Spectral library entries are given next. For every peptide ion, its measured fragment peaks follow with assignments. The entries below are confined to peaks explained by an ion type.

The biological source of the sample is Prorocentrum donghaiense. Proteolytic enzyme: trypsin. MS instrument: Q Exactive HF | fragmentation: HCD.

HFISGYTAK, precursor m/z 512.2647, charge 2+
110.07; 100% <immonium H>
120.08; 11% <immonium F>
129.10; 27% <y1-H2O>
130.09; 17% <y1-NH3>
136.08; 12% <immonium Y>
147.11; 23% <y1>
200.14; 3% <y2-H2O>
218.15; 13% <y2>
233.16; 3% <int FI-CO>
257.14; 34% <a2>
261.16; 2% <int FI>
285.13; 36% <b2>
319.20; 10% <y3>
380.21; 10% <b3-H2O>
398.22; 4% <b3>
409.17; 2% <int SGYT>
539.28; 3% <y5>
542.27; 4% <b5>
626.31; 10% <y6>
677.34; 2% <a6>
705.33; 5% <b6>
721.38; 2% <y7-H2O>
739.40; 18% <y7>
788.37; 4% <b7-H2O>
886.46; 14% <y8>
How sure: 99%

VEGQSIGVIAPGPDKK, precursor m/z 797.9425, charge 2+
101.07; 6% <immonium Q>
129.10; 15% <y1-H2O>
147.11; 9% <y1>
186.09; 15% <int GQ>
201.12; 32% <a2>
229.12; 44% <b2>
255.11; 9% <int GQS-H2O>
273.12; 7% <int GQS>
275.21; 13% <y2>
282.18; 6% <int IAP>
286.14; 8% <b3>
297.12; 13% <int EGQ-H2O>
315.13; 11% <int EGQ>
367.16; 15% <int PGPD>
414.20; 11% <b4>
483.22; 6% <b5-H2O>
487.28; 6% <y4>
495.25; 19% <int PGPDK>
501.23; 6% <b5>
544.31; 6% <y5>
623.35; 9% <y6-H2O>
641.36; 100% <y6>
694.38; 5% <y7-H2O>
712.40; 34% <y7>
825.48; 21% <y8>
924.55; 12% <y9>
981.57; 74% <y10>
1094.65; 18% <y11>
1181.69; 23% <y12>
1366.77; 9% <y14>
How sure: 99%